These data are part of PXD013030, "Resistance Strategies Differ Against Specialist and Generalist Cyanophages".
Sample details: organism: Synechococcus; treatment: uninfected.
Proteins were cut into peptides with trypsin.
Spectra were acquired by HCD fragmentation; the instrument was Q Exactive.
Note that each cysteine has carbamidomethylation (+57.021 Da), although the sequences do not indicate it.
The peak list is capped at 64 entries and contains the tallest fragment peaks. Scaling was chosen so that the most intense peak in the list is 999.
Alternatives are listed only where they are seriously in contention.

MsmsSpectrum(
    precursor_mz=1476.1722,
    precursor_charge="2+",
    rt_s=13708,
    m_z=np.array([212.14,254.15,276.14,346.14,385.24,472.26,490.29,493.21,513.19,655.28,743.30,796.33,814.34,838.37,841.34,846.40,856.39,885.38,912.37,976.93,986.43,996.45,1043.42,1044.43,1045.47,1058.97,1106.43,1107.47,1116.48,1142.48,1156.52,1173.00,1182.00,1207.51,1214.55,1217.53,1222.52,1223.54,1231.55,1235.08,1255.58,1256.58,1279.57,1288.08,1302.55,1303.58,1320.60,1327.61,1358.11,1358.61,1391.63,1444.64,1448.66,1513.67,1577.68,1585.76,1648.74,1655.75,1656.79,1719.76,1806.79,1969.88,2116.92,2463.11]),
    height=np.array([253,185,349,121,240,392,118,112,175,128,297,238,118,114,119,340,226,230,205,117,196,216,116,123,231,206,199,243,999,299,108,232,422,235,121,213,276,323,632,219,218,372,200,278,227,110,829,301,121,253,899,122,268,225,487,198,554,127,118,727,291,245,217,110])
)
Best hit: KM[Oxidation]PVTTGDCSNIAGEAASYFDMVISAIS
Estimated confidence: 99%
PTMs: oxidation on M2 | Order not shown by the fragments: K1-M2, P3-V4, T5-D8, C9-N11, S25-S28
Marked peaks: b2-CH4SO = 212.14, b2 = 276.14, internal DMV = 346.14, internal ISAI = 385.24, b4 = 472.26, y5 = 490.29, internal FDMV = 493.21, b8 = 846.40, b19-NH3²⁺ = 976.93, b20²⁺ = 1058.97, b21-H2O²⁺ = 1107.47, b21²⁺ = 1116.48, b22-H2O²⁺ = 1173.00, b22²⁺ = 1182.00, b11 = 1207.51, b23-H2O²⁺ = 1222.52, b23²⁺ = 1231.55, b24-NH3²⁺ = 1279.57, b24²⁺ = 1288.08, b12 = 1320.60, b26-H2O²⁺ = 1358.11, b26-NH3²⁺ = 1358.61, b13 = 1391.63, b14 = 1448.66, b15 = 1577.68, b16 = 1648.74, b17 = 1719.76, b18 = 1806.79, b19 = 1969.88, b20 = 2116.92